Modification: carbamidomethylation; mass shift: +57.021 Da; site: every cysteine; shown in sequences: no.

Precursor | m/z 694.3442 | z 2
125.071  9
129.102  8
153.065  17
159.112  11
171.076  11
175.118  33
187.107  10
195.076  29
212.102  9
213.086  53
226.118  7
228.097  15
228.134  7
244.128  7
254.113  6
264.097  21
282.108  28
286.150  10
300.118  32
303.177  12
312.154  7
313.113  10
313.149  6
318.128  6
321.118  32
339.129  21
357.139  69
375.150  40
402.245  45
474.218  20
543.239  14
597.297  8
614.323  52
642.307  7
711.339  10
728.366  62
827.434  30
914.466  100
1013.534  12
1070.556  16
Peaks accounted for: 159.112 (int VS-CO), 175.118 (y1), 187.107 (int VS), 212.102 (int NP), 213.086 (b2-H2O), 226.118 (int SGV-H2O), 228.134 (int VQ), 244.128 (int SGV), 286.150 (y2-NH3), 300.118 (b3-H2O), 303.177 (y2), 312.154 (int PDV), 318.128 (b3), 357.139 (b4-H2O), 375.150 (b4), 402.245 (y3), 474.218 (b5), 543.239 (b6-H2O), 597.297 (y5-NH3), 614.323 (y5), 642.307 (b7-H2O), 711.339 (y6-NH3), 728.366 (y6), 827.434 (y7), 914.466 (y8), 1013.534 (y9), 1070.556 (y10)
Interpretation: [Acetyl]-STSGVSVNPDVQR - secure, 99%
Modified residues: acetylation on the N-terminus
Elemental formula: C56H94N18O23
Cleavages seen: 9 of 12
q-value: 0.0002
Protein: ADF-H domain-containing protein (Bma-unc-60, A0A0H5S2I1)
Location: 2-14
Organism: Brugia malayi
Measured neutral mass: 1386.674 Da
Order taken from the database: S1-S3, P9-D10

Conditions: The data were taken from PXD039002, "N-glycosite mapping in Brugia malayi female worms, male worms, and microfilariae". Taxon: Brugia malayi. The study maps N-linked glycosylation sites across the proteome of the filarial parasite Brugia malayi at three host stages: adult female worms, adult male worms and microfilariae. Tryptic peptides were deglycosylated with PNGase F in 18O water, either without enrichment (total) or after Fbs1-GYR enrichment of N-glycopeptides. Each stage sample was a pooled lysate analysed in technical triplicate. Recorded for this sample: material: microfilariae; time: microfilariae; treatment: PNGase F deglycosylation in 18O water; extract: total tryptic peptides (no enrichment). For digestion, trypsin was used. Acquisition details: instrument Q Exactive, fragmentation HCD.